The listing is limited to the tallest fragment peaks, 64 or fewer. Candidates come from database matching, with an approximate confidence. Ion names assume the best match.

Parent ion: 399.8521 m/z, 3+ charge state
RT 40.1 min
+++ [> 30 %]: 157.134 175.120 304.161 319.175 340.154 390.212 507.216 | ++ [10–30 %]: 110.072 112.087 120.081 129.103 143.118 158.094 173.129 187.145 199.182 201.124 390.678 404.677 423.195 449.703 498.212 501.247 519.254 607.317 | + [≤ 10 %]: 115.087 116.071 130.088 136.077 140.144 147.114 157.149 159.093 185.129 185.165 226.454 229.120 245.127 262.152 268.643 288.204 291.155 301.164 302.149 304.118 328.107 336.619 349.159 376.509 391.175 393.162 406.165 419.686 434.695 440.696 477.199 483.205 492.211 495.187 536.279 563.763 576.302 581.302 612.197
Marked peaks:
175.120  y1
262.152  y2
319.175  y3
390.212  y4
519.254  y5
336.619  y6^2+
393.162  y7^2+
449.703  y8^2+
507.216  y9^2+
563.763  y10^2+
185.129  b2
158.094  y1-NH3
245.127  y2-NH3
301.164  y3-H2O
302.149  y3-NH3
501.247  y5-H2O
328.107  y6-NH3^2+
440.696  y8-H2O^2+
498.212  y9-H2O^2+
157.134  a2
112.087  immonium R-NH3
ID: AIDLIDEAGSR and a calcium ion in place of two protons (+37.947 Da), position not fixed by the fragments (good, 90%)

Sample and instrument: The proteins underwent trypsin digestion. Acquired with HCD fragmentation.